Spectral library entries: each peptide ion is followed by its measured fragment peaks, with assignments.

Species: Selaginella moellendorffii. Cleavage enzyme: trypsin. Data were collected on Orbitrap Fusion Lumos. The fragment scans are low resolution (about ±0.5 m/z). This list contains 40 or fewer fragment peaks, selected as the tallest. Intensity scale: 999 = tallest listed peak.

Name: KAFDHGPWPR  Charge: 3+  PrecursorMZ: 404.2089
pk 276.29 116; pk 278.32 149; pk 288.28 123; pk 306.85 267 "y5²⁺"; pk 316.46 106; pk 320.32 98; pk 328.95 159 "b6²⁺"; pk 330.21 110 "b3-NH3"; pk 345.62 149; pk 375.16 103 "y6²⁺"
pk 386.26 111; pk 387.26 115; pk 388.98 268; pk 391.84 103; pk 392.83 636; pk 394.68 577; pk 395.47 496; pk 397.85 381; pk 398.61 965 "precursor-H2O³⁺"; pk 444.37 143
pk 445.40 123; pk 491.70 212; pk 492.56 312; pk 498.67 160; pk 499.63 98; pk 506.55 237 "y8²⁺"; pk 533.37 139; pk 542.08 999 "y9²⁺"; pk 543.01 103; pk 546.50 194
pk 548.59 127; pk 549.45 109; pk 551.36 172; pk 555.54 261; pk 556.43 124; pk 575.49 172; pk 576.49 196; pk 582.51 102; pk 612.52 107; pk 659.57 124
Match confidence: 0.95

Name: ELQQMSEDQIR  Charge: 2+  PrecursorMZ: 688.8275
pk 353.25 152 "b3-H2O"; pk 481.40 306 "b4-H2O"; pk 531.46 338 "y4"; pk 559.11 168 "y9-H2O²⁺"; pk 567.84 180 "y9²⁺"; pk 612.35 445; pk 613.38 154; pk 618.49 152; pk 630.47 238 "b5"; pk 632.61 173
pk 635.29 161; pk 657.04 193; pk 660.44 305 "y5"; pk 663.23 165; pk 665.51 153; pk 666.59 233; pk 667.32 153; pk 669.53 331; pk 670.67 522; pk 671.58 562
pk 673.79 310; pk 674.62 235; pk 675.77 279; pk 676.57 275; pk 679.31 317; pk 680.27 825 "precursor-H2O²⁺"; pk 725.71 245; pk 731.51 225; pk 747.56 999 "y6"; pk 748.58 366 "y6 13C"
pk 830.41 241; pk 878.62 534 "y7"; pk 879.63 171 "y7 13C"; pk 893.87 169; pk 903.51 190; pk 979.69 357; pk 1003.89 164; pk 1006.65 289 "y8"; pk 1007.64 177 "y8 13C"; pk 1184.73 213 "b10-H2O"
Match confidence: 0.99

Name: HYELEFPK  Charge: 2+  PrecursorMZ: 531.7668
pk 244.26 219 "y2"; pk 273.17 171 "a2"; pk 301.20 442 "b2"; pk 391.33 343 "y3"; pk 399.36 167; pk 400.34 527; pk 401.35 134; pk 496.32 238; pk 509.64 153; pk 513.47 291
pk 514.38 175; pk 518.66 253; pk 519.64 296; pk 520.44 212 "y4"; pk 521.73 228; pk 522.69 730 "precursor-H2O²⁺"; pk 523.43 438; pk 524.44 413; pk 525.53 155; pk 590.59 133
pk 633.54 317 "y5"; pk 640.32 117; pk 650.60 363; pk 651.54 136; pk 669.62 117; pk 670.75 138; pk 672.49 518 "b5"; pk 673.48 428; pk 675.76 118; pk 683.61 163
pk 689.54 185; pk 732.67 127; pk 744.61 151; pk 762.57 999 "y6"; pk 763.56 431 "y6 13C"; pk 791.60 123; pk 819.56 840 "b6"; pk 820.60 328 "b6 13C"; pk 925.68 876 "y7"; pk 926.68 422 "y7 13C"
Match confidence: 0.99

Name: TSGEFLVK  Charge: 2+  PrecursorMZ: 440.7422
pk 143.13 12; pk 147.18 14; pk 161.16 45 "a2"; pk 189.14 115 "b2"; pk 228.21 11; pk 246.18 17; pk 359.43 14 "y3"; pk 375.30 15 "b4"; pk 390.50 20 "y7²⁺"; pk 410.02 500
pk 410.89 17; pk 423.02 26; pk 432.01 999 "precursor-H2O²⁺"; pk 506.48 49 "y4"; pk 507.54 14 "y4 13C"; pk 617.47 15; pk 635.50 43; pk 636.42 21; pk 691.82 21; pk 692.57 986 "y6"
pk 693.54 418 "y6 13C"; pk 698.60 11; pk 716.50 28 "b7-H2O"; pk 717.51 13 "b7-H2O 13C"; pk 734.54 65 "b7"; pk 735.59 21 "b7 13C"; pk 750.61 11; pk 751.57 12; pk 761.57 32 "y7-H2O"; pk 762.46 12
pk 779.60 135 "y7"; pk 780.57 59 "y7 13C"; pk 789.59 16
Match confidence: 0.99

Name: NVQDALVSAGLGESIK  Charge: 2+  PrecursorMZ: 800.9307
pk 533.45 88 "y5"; pk 641.55 83 "b6"; pk 694.72 99 "y14²⁺"; pk 703.58 212 "y7"; pk 706.53 87; pk 707.56 86; pk 719.02 102; pk 721.33 131; pk 722.30 78; pk 723.62 86 "b7-NH3"
pk 729.75 999; pk 730.36 442; pk 740.64 188 "b7"; pk 764.60 76; pk 765.63 68; pk 774.64 153 "y8"; pk 775.71 60 "y8 13C"; pk 780.72 72; pk 782.77 108; pk 783.68 126
pk 786.27 61; pk 788.96 99; pk 791.84 175; pk 861.69 400 "y9"; pk 862.67 138 "y9 13C"; pk 880.67 89 "b9-H2O"; pk 893.68 198; pk 894.70 173; pk 960.79 291 "y10"; pk 961.74 88 "y10 13C"
pk 1063.79 188; pk 1064.79 264; pk 1065.82 100; pk 1068.78 73 "b11"; pk 1073.87 88 "y11"; pk 1094.11 320; pk 1094.85 86; pk 1104.96 59; pk 1254.86 58 "b13"; pk 1293.90 60
Match confidence: 0.99

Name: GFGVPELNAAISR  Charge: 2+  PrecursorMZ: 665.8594
pk 262.22 53; pk 315.30 20; pk 333.31 101 "a4"; pk 334.24 17; pk 361.25 144 "b4"; pk 362.24 18 "b4 13C"; pk 485.98 184 "y9²⁺"; pk 518.72 13; pk 531.39 13; pk 536.23 13
pk 586.74 12; pk 593.12 13; pk 597.15 23; pk 609.85 23; pk 611.68 19; pk 631.46 18; pk 639.18 20; pk 644.62 27; pk 647.55 33; pk 648.55 26
pk 653.46 13; pk 654.35 17; pk 655.59 23; pk 656.79 56 "precursor-H2O²⁺"; pk 657.60 35; pk 743.67 17; pk 744.57 19; pk 811.60 29; pk 812.58 15; pk 873.72 12
pk 902.60 12; pk 924.71 14; pk 970.76 999 "y9"; pk 971.71 343 "y9 13C"; pk 972.68 25; pk 985.77 13; pk 1053.76 34; pk 1054.73 28; pk 1069.78 16; pk 1113.95 14
Match confidence: 0.99